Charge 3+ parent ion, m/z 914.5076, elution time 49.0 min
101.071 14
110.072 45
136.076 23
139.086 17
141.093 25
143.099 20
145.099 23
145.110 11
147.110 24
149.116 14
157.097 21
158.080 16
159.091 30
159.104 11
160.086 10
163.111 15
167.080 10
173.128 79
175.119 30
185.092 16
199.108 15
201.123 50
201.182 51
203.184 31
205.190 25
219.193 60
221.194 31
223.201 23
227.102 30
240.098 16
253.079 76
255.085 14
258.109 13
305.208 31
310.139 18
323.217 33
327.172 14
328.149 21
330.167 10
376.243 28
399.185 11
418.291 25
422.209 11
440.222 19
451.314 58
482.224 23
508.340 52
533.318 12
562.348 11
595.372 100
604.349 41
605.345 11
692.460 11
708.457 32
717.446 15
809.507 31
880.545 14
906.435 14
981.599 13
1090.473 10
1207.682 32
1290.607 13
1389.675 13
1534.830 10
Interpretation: TVEQGAQTIIHLATAPETATISGK[iTRAQ8plex]
Match confidence: strong
Modified residues: an iTRAQ 8-plex tag on K24
Calculated mass: 2740.4914 Da
Precursor error: +3.5 ppm
Matched intensity: 39%
Cleavages seen: 10 of 23
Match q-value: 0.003
Precursor neutral mass: 2740.501 Da
Peak labels:
y3 595.372
a2 173.128
y1 451.314
y2 508.340
b2 201.123
imm H 110.072
y9++ 604.349
y9 1207.682
y4 708.457
y5 809.507
internal-PET 328.149
b4-H2O 440.222
internal-PET-H2O 310.139
imm Q 101.071
y6 880.545
y7 981.599
b15 1534.830
b3 330.167

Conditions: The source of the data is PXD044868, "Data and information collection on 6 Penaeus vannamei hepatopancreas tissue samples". Material from Penaeus vannamei was analysed. The sample: material: hepatopancreas; treatment: white spot syndrome virus infection; time: 12 h post infection. The proteins underwent trypsin digestion. For these measurements the instrument was Q Exactive HF.